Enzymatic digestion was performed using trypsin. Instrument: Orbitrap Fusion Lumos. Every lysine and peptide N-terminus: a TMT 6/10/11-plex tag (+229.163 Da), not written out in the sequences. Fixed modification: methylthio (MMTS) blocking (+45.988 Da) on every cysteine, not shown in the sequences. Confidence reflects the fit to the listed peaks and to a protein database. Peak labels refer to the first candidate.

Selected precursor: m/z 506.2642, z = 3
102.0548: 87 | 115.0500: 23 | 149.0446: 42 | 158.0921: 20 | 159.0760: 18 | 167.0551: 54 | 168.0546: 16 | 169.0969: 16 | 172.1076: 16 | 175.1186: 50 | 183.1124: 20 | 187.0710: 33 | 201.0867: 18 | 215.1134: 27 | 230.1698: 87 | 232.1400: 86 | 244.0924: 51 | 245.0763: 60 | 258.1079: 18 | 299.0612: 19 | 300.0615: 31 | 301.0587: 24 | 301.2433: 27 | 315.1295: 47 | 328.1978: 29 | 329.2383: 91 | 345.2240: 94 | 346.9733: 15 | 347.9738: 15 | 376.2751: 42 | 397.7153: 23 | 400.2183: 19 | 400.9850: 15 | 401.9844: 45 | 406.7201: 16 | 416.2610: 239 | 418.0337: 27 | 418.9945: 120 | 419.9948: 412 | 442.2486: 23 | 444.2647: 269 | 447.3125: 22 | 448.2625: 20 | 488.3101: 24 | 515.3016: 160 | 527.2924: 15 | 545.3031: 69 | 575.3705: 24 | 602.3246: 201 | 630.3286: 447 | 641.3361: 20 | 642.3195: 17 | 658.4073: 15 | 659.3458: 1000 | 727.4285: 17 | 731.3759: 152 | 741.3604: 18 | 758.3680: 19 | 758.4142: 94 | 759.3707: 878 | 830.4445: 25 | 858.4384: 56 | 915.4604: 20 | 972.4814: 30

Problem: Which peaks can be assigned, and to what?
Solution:
- 175.1186: y1 +R
- 232.1400: y2 +G
- 345.2240: y3 +L
- 416.2610: y4 +A
- 545.3031: y5 +E
- 602.3246: y6 +G
- 659.3458: y7 +G
- 758.4142: y8 +V
- 329.2383: b1 +V
- 444.2647: b2 +N(deam)
- 515.3016: b3 +A
- 630.3286: b4 +D
- 759.3707: b5 +E
- 858.4384: b6 +V
- 915.4604: b7 +G
- 972.4814: b8 +G
- 158.0921: y1-17
- 215.1134: y2-17
- 328.1978: y3-17
- 527.2924: y5-18
- 641.3361: y7-18
- 642.3195: y7-17
- 741.3604: b5-18
- 301.2433: a1
- 731.3759: a5
- 830.4445: a6
- 115.0500: internal GG
- 159.0760: internal N(deam)A-28
- 187.0710: internal N(deam)A
- 201.0867: internal EA
- 244.0924: internal GGE
- 245.0763: internal DE
- 258.1079: internal GEA
- 315.1295: internal GGEA
- 102.0548: imm(E)
- 230.1698: tag ion

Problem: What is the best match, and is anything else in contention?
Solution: VN(deam)ADEVGGEALGR
Match confidence: very high